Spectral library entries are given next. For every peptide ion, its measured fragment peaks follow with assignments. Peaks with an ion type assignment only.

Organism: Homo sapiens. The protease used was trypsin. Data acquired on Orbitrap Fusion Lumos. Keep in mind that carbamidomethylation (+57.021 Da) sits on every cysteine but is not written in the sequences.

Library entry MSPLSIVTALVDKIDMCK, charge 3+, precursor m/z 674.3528
173.128	276	internal LS-CO
183.149	999	internal PL-CO
191.084	565	a2
201.122	284	internal LS
211.144	359	internal PL
219.078	248	b2
298.176	456	internal SPL
438.184	221	y3
696.866	483	y12++
796.919	801	y14++
909.419	360	y7
1008.477	680	y8
1121.562	320	y9
1192.596	352	y10
1293.649	475	y11
P(correct): 99%